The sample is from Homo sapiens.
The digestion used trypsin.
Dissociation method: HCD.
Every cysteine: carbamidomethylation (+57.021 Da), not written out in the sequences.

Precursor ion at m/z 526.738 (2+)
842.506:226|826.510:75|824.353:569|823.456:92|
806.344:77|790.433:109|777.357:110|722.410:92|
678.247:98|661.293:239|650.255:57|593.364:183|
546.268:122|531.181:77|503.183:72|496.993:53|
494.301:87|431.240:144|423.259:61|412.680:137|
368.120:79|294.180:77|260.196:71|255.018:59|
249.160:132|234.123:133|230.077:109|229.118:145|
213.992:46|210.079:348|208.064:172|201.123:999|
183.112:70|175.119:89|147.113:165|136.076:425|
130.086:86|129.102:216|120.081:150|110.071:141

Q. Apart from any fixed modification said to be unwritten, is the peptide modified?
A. Modifications to report: none.

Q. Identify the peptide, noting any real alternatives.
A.
* DLYDDHFK	99%

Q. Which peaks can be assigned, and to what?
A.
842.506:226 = unassigned|826.510:75 = unassigned|824.353:569 = y6+|823.456:92 = unassigned|
806.344:77 = y6-H2O+|790.433:109 = unassigned|777.357:110 = unassigned|722.410:92 = unassigned|
678.247:98 = unassigned|661.293:239 = y5+|650.255:57 = unassigned|593.364:183 = unassigned|
546.268:122 = y4+|531.181:77 = YDDH internal|503.183:72 = unassigned|496.993:53 = unassigned|
494.301:87 = unassigned|431.240:144 = y3+|423.259:61 = unassigned|412.680:137 = y6++|
368.120:79 = DDH internal|294.180:77 = y2+|260.196:71 = unassigned|255.018:59 = unassigned|
249.160:132 = unassigned|234.123:133 = unassigned|230.077:109 = unassigned|229.118:145 = b2+|
213.992:46 = unassigned|210.079:348 = unassigned|208.064:172 = unassigned|201.123:999 = a2+|
183.112:70 = unassigned|175.119:89 = unassigned|147.113:165 = y1+|136.076:425 = immonium Y|
130.086:86 = y1-NH3+|129.102:216 = y1-H2O+|120.081:150 = immonium F|110.071:141 = immonium H

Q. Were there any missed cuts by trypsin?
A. There are none.

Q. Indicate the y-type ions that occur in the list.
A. y1, y2, y3, y4, y5 and y6.